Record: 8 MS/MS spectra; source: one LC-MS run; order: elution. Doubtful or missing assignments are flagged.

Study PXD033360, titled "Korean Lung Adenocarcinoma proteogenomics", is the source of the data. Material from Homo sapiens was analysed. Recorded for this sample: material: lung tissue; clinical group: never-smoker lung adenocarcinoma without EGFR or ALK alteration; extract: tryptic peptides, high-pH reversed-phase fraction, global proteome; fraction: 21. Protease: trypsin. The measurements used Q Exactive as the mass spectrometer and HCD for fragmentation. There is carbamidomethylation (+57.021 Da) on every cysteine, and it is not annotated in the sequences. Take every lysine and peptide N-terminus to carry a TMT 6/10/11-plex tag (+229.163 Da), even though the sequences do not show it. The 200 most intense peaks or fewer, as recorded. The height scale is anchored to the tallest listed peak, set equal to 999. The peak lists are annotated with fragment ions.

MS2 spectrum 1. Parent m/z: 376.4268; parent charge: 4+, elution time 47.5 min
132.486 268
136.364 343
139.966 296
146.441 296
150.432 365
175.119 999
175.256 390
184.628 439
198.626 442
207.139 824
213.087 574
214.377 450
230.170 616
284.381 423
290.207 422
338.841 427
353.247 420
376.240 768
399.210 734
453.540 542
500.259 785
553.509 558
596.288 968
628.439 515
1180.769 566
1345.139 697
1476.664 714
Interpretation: unidentified

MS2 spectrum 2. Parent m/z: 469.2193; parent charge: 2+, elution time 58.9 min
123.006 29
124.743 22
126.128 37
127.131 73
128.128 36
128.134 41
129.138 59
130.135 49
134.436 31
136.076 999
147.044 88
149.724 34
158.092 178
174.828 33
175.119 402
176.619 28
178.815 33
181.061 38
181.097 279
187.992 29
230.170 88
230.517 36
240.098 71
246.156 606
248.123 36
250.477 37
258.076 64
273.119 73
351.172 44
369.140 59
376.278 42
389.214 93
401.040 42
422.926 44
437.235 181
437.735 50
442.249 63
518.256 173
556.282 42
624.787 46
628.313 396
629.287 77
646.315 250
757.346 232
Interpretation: no confident match

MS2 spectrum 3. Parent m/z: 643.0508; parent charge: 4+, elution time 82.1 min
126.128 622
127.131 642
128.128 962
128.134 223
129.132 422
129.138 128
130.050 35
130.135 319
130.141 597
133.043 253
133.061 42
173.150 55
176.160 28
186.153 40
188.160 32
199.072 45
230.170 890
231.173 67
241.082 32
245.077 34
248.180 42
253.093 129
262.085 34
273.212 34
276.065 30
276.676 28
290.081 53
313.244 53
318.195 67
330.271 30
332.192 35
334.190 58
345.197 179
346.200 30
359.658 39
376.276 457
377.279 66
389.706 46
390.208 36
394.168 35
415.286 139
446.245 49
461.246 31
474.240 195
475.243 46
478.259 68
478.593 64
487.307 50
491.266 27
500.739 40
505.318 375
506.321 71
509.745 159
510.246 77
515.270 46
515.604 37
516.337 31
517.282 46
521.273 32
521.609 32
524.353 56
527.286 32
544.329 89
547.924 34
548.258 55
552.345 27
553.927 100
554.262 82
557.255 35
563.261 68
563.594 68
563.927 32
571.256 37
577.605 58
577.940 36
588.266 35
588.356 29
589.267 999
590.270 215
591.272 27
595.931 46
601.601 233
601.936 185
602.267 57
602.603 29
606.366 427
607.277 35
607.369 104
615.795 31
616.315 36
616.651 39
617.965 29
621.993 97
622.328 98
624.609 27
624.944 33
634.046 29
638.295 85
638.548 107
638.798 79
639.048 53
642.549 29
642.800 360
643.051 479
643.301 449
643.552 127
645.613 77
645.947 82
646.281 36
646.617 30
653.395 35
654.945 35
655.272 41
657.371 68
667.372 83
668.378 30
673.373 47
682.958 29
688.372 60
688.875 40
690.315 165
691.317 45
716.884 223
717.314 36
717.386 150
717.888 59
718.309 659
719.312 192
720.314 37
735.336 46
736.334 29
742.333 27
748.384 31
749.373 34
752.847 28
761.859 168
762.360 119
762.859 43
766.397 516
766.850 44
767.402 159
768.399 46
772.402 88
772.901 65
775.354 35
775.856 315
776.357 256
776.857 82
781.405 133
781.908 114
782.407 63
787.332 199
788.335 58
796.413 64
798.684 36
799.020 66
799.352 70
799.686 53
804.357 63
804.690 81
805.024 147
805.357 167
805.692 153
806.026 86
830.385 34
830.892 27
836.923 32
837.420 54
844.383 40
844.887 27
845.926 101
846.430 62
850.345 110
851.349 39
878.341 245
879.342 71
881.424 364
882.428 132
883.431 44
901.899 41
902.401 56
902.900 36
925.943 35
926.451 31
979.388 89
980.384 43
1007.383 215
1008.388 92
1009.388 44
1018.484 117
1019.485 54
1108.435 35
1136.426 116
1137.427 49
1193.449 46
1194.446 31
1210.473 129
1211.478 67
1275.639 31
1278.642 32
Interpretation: no confident match

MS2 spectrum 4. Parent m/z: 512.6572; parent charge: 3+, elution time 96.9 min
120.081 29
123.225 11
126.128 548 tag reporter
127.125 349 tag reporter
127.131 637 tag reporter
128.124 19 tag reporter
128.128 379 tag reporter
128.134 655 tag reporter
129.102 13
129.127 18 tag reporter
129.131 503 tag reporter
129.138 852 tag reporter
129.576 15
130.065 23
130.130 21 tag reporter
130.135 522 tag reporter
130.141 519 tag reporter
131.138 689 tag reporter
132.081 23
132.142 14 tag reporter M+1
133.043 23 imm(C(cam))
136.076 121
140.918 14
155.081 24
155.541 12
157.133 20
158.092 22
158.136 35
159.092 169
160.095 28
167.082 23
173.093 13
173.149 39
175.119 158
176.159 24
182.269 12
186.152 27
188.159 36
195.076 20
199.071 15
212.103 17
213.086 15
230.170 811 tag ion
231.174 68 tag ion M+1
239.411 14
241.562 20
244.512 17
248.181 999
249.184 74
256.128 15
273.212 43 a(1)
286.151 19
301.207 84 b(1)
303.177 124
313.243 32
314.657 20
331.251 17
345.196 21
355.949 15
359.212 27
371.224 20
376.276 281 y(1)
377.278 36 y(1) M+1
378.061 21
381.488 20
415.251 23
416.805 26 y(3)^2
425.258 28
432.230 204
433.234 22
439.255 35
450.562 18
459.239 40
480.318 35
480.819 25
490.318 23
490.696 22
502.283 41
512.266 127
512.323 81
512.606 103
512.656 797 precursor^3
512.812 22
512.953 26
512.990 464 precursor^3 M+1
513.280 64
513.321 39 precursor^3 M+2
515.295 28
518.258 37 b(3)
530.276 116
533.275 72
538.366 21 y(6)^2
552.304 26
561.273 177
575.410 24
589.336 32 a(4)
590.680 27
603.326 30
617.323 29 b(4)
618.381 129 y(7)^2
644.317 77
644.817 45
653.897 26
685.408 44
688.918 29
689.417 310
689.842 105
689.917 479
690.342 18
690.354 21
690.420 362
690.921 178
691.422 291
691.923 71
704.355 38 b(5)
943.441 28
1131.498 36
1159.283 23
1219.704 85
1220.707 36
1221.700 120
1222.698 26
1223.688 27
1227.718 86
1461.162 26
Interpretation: ACGVSVKK
Chance of being right: 80%
Lower-ranked matches: n/a

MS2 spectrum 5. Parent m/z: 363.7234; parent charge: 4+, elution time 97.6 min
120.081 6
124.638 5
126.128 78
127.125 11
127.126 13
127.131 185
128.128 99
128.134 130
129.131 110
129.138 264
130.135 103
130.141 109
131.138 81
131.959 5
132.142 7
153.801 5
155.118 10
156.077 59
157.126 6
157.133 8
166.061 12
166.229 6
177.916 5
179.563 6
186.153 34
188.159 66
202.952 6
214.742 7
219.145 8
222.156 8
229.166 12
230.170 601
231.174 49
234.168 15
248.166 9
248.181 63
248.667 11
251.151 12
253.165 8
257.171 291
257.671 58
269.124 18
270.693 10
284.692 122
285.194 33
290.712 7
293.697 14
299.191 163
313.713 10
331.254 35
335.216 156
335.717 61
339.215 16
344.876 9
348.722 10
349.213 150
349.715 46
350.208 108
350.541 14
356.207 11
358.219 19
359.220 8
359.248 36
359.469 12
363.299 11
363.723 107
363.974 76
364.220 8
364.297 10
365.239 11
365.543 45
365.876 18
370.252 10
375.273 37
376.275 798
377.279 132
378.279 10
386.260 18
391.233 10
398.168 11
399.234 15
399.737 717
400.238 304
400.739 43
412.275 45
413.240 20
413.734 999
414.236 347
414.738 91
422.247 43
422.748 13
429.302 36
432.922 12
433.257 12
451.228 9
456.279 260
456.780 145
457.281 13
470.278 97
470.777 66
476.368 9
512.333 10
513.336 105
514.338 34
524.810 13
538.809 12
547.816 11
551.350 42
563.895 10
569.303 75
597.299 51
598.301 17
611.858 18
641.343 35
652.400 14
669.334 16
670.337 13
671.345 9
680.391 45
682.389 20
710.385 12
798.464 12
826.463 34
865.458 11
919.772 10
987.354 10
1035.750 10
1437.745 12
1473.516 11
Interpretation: no reliable match

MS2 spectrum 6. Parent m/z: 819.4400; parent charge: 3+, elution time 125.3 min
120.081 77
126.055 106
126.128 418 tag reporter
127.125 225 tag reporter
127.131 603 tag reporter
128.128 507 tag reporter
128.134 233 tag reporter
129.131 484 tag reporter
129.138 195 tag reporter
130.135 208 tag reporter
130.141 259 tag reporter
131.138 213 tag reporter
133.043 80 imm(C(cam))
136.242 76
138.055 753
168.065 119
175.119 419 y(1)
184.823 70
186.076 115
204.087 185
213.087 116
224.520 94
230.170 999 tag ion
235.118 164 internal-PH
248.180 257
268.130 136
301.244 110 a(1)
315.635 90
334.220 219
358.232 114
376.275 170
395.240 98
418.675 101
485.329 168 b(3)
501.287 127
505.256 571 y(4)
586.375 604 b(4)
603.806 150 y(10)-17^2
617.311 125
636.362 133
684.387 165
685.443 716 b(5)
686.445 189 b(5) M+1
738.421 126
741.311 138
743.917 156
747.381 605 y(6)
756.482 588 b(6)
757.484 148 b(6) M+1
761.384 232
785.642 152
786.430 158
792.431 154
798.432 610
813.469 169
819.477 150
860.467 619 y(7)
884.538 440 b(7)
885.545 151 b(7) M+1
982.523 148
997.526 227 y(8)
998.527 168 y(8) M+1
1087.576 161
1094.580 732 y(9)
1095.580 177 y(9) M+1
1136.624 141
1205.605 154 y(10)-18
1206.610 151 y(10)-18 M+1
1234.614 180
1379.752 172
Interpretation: VGVTVAQTTM[Oxidation]EPHLLEACVR
Chance of being right: 90%
Lower-ranked matches: n/a
Chemical formula: C102[13C]4H179N28[15N]O33S2
Precursor mass error: +8.8 ppm
Matched intensity: 65%
Bonds covered: 11 of 19
Species: Homo sapiens

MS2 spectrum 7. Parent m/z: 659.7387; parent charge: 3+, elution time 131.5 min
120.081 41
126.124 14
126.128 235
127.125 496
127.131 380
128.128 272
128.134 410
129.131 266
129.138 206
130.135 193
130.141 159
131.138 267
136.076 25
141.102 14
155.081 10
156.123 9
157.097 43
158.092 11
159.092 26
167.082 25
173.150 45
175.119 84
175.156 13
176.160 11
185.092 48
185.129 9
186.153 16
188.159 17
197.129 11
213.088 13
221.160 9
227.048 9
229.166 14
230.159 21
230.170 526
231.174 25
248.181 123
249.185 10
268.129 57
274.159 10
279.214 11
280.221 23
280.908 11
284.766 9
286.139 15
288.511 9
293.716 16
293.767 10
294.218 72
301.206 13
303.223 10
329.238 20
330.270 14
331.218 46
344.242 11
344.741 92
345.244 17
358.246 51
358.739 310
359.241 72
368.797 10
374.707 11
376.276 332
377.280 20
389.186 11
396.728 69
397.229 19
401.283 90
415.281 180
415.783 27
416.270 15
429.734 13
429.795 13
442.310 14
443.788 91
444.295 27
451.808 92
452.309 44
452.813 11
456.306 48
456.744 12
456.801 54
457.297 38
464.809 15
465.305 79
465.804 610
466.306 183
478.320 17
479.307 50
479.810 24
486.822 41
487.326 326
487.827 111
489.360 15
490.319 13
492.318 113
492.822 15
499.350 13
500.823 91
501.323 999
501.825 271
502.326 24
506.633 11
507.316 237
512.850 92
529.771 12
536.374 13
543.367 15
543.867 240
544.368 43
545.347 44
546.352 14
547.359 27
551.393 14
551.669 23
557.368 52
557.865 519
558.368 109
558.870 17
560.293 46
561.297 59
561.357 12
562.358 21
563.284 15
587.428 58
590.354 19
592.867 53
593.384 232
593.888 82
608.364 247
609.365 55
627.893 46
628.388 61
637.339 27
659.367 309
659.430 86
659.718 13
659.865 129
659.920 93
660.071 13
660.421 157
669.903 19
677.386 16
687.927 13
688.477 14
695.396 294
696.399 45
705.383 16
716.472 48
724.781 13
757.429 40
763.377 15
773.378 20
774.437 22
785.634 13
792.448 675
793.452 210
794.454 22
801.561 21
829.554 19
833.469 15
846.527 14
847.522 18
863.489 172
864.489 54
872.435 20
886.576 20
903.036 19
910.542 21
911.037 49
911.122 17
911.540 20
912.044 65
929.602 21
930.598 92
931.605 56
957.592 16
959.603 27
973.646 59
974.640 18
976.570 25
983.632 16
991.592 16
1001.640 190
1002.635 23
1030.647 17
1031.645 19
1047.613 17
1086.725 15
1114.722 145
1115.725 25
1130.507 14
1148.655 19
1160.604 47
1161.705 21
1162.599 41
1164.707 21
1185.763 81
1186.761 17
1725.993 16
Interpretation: unassigned

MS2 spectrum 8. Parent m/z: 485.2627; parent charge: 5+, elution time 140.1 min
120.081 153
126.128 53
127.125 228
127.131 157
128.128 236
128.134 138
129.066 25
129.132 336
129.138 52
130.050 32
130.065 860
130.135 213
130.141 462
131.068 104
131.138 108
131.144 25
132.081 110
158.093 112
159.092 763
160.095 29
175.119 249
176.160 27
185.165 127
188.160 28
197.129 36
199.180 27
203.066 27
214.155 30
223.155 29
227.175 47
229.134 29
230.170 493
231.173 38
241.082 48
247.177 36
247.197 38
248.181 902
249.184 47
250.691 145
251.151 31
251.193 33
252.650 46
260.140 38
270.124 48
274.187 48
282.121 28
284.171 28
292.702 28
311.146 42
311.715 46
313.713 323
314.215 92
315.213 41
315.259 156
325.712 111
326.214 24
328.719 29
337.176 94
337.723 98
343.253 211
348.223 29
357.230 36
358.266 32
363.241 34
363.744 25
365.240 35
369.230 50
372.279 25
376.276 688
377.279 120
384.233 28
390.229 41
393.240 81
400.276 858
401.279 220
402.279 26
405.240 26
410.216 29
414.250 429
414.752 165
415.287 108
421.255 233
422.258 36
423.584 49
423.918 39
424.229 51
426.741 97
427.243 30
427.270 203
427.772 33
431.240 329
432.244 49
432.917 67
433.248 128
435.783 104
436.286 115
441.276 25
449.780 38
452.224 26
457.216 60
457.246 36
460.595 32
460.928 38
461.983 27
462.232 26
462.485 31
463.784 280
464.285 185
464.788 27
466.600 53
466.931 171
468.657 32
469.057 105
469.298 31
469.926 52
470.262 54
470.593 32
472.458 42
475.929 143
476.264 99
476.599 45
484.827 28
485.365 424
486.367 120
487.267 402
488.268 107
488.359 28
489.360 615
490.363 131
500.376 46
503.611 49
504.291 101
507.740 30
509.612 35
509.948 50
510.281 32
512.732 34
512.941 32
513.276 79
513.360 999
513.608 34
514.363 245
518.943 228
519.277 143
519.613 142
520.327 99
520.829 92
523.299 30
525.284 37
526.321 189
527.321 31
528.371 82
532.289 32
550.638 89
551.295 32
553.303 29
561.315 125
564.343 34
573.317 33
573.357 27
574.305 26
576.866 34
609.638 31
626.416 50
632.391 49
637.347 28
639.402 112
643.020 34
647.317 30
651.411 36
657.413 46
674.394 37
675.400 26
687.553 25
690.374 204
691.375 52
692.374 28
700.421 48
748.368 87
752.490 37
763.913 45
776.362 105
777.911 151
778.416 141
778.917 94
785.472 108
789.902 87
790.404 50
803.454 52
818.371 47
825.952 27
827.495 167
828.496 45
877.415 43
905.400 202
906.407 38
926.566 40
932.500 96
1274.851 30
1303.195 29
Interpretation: unknown